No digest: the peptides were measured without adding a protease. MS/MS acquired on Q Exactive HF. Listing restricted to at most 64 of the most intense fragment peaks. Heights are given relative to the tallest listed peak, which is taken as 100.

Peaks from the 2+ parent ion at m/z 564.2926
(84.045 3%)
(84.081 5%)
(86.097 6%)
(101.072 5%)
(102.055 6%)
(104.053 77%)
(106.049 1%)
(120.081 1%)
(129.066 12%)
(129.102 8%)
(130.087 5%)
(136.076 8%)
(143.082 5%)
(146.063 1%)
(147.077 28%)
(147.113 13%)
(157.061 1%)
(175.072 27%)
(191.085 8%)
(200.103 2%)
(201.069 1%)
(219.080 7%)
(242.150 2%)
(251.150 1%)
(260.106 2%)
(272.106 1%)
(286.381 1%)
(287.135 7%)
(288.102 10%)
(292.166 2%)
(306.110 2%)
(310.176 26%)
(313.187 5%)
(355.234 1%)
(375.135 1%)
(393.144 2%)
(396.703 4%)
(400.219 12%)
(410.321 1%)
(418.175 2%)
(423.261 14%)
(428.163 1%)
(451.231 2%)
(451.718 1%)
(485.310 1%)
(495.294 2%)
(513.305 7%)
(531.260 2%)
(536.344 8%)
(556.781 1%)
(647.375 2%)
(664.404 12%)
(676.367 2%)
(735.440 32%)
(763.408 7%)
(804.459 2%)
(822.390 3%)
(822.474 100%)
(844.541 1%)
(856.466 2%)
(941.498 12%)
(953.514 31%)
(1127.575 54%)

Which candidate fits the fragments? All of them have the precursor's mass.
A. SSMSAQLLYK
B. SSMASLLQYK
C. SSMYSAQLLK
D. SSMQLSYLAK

A

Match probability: 0.99
Assigned peaks: 84.05: imm Q-NH3 | 84.08: imm K-NH3 | 86.10: imm L/I | 101.07: imm Q | 104.05: imm M | 129.10: y1-H2O | 130.09: y1-NH3 | 136.08: imm Y | 147.08: a2 | 147.11: y1 | 157.06: b2-H2O | 175.07: b2 | 191.09: int(SM-CO) | 200.10: int(AQ) | 201.07: int(SM-H2O) | 219.08: int(SM) | 242.15: int(QL) | 287.14: int(SAQ) | 288.10: b3-H2O | 292.17: y2-H2O | 306.11: b3 | 310.18: y2 | 313.19: int(AQL) | 355.23: int(QLL) | 375.14: b4-H2O | 393.14: b4 | 400.22: int(SAQL) | 418.18: int(MSAQ) | 423.26: y3 | 536.34: y4 | 647.38: y5-NH3 | 664.40: y5 | 735.44: y6 | 804.46: y7-H2O | 822.47: y7 | 953.51: y8 | 1127.58: precursor